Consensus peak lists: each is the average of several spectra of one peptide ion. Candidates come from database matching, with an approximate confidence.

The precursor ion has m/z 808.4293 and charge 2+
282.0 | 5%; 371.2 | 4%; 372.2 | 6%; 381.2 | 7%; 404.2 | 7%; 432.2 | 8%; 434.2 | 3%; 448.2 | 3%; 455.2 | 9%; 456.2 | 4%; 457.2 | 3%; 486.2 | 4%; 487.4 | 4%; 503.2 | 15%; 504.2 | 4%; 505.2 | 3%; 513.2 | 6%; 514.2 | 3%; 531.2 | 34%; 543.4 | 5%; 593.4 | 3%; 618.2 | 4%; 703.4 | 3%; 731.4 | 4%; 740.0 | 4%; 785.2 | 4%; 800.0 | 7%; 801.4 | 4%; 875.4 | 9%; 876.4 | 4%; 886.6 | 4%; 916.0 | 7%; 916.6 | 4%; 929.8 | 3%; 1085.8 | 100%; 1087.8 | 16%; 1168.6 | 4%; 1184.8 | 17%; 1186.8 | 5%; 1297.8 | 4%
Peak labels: a4 (404.2); b4 (432.2); y4 (448.2); a5 (503.2); b5-18 (513.2); b5 (531.2); y11(2+) (543.4); y6 (618.2); y7 (731.4); y8-17 (801.4); y9 (875.4); y9 isotope (876.4); y11 (1085.8); b12 (1168.6); y12 (1184.8)
Proposed peptides:
#1 GMGWVPIGSLAVETAK 90%
Modified residues: none
Share of listed intensity explained: 64%
Bonds covered: 6 of 15
Residues whose order the peaks leave open: G1-W4, P6-I7, G8-S9, A11-V12, E13-K16

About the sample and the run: Sample source (organism): Danio rerio. Tandem mass spectra were obtained by CID. Fragment tolerance: 0.5 m/z.